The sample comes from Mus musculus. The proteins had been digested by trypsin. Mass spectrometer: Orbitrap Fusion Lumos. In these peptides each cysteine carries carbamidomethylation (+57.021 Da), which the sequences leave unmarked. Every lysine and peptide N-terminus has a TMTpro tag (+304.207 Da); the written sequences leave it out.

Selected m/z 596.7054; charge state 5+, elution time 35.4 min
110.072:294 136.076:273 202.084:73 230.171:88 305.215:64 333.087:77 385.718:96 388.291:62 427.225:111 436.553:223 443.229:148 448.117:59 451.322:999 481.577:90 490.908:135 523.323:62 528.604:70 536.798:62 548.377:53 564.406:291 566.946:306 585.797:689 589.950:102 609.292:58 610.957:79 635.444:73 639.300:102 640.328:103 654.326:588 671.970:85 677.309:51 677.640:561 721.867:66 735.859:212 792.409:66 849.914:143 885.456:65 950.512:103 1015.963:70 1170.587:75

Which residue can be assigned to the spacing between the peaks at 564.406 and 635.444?
Subtraction gives 71.038, which matches the residue mass of alanine (A) (71.037).

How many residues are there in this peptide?
A total of 21 residues.

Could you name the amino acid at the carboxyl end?
K, lysine.

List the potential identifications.
RGHDDLGDHYLDCGDLSNALK (high)

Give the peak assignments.
451.322 = y1+; 564.406 = y2+; 635.444 = y3+; 385.718 = b4++; 885.456 = b5+; 443.229 = b5++; 1170.587 = b8+; 585.797 = b8++; 654.326 = b9++; 436.553 = b9+++; 735.859 = b10++; 490.908 = b10+++; 792.409 = b11++; 528.604 = b11+++; 849.914 = b12++; 566.946 = b12+++; 639.300 = b14+++; 1015.963 = b15++; 677.640 = b15+++; 202.084 = int SN; 333.087 = int DCG; 448.117 = int DCGD; 110.072 = imm. H; 136.076 = imm. Y; 305.215 = cleaved tag